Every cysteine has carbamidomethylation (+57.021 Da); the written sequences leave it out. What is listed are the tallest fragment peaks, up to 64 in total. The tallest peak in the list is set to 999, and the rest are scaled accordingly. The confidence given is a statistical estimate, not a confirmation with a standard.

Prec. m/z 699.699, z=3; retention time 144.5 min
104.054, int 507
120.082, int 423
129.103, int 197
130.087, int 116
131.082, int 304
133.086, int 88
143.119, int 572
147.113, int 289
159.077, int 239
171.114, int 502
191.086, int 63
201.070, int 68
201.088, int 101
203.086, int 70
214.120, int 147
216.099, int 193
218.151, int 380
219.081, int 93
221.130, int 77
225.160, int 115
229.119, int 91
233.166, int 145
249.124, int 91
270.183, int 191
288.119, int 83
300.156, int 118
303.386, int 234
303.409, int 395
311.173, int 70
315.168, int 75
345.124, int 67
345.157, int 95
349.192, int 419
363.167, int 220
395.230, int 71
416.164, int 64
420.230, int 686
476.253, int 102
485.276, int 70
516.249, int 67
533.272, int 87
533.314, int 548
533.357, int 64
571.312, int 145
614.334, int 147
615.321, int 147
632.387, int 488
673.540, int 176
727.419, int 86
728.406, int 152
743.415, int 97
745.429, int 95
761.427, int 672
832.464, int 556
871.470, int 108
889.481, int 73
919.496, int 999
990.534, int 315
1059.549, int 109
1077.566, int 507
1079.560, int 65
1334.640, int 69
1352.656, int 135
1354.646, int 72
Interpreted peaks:
104.054,imm M
120.082,imm F
129.103,y1-18
130.087,y1-17
131.082,internal SA-28
143.119,a2
147.113,y1
159.077,internal SA
171.114,b2
191.086,internal SM-28
201.070,internal SM-18
201.088,internal AE
203.086,internal AM
214.120,internal VN
216.099,internal NT
218.151,y2
219.081,internal SM
221.130,internal TF-28
229.119,internal EV
249.124,internal TF
270.183,b3
288.119,internal SAE
300.156,internal AEV
315.168,internal VNT
345.157,internal NTF-18
349.192,y3
363.167,internal NTF
420.230,y4
476.253,internal NTFI
485.276,b5
533.314,y5
614.334,b6-18
615.321,b6-17
632.387,y6
727.419,b7-18
728.406,b7-17
743.415,y7-18
745.429,b7
761.427,y7
832.464,y8
871.470,b9-18
889.481,b9
919.496,y9
990.534,y10
1059.549,y11-18
1077.566,y11
1334.640,y14-18
1352.656,y14
Sequence: GLVNTFIGSMSASAEVLAMAK (confident, 99%)
PTMs: none
Molecular formula: C91H153N23O29S2
Calculated monoisotopic mass: 2096.0646 Da
Order taken from the database: G1-L2, N4-T5, F6-I7, G8-S9

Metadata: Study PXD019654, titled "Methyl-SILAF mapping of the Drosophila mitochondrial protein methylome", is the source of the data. Organism: Drosophila melanogaster. Proteins were digested with trypsin. The fragmentation method was HCD.